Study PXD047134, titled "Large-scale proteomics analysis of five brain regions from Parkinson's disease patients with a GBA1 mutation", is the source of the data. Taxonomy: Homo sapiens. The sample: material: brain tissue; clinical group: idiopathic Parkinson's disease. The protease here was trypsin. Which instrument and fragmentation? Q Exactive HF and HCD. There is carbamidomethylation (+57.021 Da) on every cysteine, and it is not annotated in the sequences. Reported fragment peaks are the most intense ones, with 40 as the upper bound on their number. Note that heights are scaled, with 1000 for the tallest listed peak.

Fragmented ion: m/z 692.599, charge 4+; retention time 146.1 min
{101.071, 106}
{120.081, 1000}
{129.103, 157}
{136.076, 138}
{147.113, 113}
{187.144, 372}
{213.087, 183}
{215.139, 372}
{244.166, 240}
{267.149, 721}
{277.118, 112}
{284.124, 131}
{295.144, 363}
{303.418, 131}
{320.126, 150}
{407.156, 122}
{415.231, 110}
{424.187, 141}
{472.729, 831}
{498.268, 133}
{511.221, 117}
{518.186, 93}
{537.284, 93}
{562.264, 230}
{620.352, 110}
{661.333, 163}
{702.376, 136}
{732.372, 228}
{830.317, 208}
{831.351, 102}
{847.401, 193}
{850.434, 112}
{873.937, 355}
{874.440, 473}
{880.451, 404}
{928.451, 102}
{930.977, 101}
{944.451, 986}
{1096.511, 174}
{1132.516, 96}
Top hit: LQHQLMSTEDALRDALDQAQQVEK
Chance of being right: 0.60
Observed mass: 2766.367 Da
Ions assigned: 129.103 y(1)-H2O, 702.376 y(6), 147.113 y(1), 850.434 y(15)^2, 620.352 b(5), 101.071 imm Q